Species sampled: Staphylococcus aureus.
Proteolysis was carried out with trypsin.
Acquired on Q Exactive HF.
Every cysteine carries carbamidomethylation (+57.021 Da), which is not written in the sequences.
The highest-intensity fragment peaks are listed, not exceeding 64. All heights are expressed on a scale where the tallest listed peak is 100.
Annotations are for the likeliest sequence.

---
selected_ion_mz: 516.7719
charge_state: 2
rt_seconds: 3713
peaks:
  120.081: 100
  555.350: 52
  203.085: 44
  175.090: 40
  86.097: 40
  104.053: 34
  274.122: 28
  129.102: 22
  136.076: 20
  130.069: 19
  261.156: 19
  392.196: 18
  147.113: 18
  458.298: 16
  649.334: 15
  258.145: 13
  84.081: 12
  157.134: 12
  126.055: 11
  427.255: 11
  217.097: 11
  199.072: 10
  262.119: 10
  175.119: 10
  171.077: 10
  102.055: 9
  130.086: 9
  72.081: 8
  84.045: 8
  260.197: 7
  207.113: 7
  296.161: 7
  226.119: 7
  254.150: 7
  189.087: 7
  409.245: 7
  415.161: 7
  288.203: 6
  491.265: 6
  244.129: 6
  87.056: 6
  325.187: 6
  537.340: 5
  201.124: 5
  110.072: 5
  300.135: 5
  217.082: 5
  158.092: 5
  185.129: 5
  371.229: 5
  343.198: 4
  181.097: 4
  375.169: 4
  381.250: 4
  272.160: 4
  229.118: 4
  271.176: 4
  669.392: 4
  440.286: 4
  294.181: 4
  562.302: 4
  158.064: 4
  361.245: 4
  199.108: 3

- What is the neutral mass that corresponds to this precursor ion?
  The m/z less the proton mass (1.00728), all multiplied by 2, is 1031.529 Da.

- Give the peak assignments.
  84.045 imm. E-H2O, 84.081 imm. K-NH3, 86.097 imm. L/I, 87.056 imm. N, 102.055 a1, 120.081 imm. F, 129.102 y1-H2O, 130.086 y1-NH3, 147.113 y1, 189.087 a2, 199.072 b2-H2O, 217.082 b2, 260.197 y2, 296.161 PPT internal, 361.245 y3, 409.245 PPTL internal, 440.286 y4-H2O, 458.298 y4, 537.340 y5-H2O, 555.350 y5, 669.392 y6

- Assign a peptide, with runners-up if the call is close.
  #1 ESFNPPTLK	near certain

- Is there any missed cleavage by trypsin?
  No missed sites.

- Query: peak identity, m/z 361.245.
  Ion: y3. m/z: 361.245. Corresponds to the last 3 residues (TLK), charge 1+.